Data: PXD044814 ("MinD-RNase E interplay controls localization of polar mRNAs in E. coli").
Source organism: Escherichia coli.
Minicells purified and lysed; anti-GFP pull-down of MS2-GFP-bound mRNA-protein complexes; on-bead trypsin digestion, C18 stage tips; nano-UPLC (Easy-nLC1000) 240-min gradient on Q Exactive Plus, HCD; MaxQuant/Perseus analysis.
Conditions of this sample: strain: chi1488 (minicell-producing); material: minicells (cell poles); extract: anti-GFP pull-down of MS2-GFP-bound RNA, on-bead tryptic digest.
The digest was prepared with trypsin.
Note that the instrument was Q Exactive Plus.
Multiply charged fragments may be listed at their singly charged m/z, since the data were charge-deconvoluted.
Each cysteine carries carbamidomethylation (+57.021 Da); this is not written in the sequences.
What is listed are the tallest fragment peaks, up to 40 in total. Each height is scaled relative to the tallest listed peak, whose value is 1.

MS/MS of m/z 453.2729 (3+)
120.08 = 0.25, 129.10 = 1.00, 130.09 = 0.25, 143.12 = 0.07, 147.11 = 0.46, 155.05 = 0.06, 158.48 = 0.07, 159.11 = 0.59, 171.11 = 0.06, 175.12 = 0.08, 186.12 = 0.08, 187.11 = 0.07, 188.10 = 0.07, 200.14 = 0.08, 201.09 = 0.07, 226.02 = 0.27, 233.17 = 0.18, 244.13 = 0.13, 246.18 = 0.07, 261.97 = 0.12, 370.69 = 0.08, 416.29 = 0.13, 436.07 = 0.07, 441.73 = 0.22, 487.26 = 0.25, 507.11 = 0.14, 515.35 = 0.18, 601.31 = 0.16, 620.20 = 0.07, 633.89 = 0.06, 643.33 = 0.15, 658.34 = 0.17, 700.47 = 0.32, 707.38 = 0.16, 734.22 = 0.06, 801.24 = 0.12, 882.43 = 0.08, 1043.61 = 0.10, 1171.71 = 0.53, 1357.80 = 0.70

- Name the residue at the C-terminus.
  Lysine, written K.

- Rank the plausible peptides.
  SVKDLDGKVVAVK, 99%

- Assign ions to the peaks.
  y_1-H2O = 129.10; y_1-NH3 = 130.09; y_1 = 147.11; y_3++ = 159.11; b_2 = 187.11; y_2 = 246.18; y_4 = 416.29; y_5 = 515.35; b_6 = 658.34; y_7 = 700.47; y_10 = 1043.61; y_11 = 1171.71; prec = 1357.80

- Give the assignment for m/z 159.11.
  The peak at m/z 159.11 belongs to y_3++, i.e. the last 3 residues (AVK), charge 2+.

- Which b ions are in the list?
  b2 and b6.